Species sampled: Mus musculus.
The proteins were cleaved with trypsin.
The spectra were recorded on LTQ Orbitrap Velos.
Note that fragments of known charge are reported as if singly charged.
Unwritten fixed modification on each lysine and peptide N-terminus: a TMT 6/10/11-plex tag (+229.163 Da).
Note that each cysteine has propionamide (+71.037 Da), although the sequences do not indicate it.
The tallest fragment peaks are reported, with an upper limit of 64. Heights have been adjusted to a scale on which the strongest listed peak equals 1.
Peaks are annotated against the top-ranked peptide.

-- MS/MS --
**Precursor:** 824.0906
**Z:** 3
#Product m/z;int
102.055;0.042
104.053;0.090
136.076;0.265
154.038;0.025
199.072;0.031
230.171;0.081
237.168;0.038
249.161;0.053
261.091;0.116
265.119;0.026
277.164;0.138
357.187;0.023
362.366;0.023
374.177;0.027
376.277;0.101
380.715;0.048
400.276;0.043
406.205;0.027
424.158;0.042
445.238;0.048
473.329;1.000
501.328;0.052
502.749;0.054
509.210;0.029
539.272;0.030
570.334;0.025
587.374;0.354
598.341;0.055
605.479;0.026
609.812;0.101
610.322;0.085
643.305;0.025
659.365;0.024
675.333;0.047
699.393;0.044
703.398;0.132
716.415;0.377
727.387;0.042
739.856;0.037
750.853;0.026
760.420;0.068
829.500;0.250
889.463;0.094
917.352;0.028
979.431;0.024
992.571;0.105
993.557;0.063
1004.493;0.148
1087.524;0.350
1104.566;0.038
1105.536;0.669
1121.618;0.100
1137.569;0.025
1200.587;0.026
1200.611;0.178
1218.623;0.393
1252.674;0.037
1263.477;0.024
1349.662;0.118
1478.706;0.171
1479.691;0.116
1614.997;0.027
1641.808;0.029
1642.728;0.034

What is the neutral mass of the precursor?
The expression (m/z − 1.00728) × 3 evaluates to 2469.250 Da.

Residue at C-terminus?
K, lysine.

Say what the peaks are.
376.28 y1 +K; 473.33 y2 +P; 237.17 y2++; 587.37 y3 +N; 716.42 y4 +E; 829.50 y5 +L; 992.57 y6 +Y; 400.28 b2 +GI; 501.33 b3 +T; 703.40 b4 +W[+15.9949]; 760.42 b5 +G; 889.46 b6 +E; 1004.49 b7 +D; 1105.54 b8 +T; 1218.62 b9 +L; 1349.66 b10 +M; 1478.71 b11 +E; 699.39 y4-NH3; 1087.52 b8-H2O; 1200.61 b9-H2O; 261.09 int(ME); 374.18 int(LME); 102.06 imm E; 104.05 imm M; 136.08 imm Y; 230.17 tag ion

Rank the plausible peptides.
1. GITW[+15.9949]GEDTLMEYLENPK - almost certain

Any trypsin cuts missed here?
It has none.

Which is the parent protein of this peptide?
Cytochrome c, somatic (Cycs, P62897), residues 57 to 73.

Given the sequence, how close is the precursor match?
The error is -0.1 ppm relative to the theoretical m/z of 824.0907.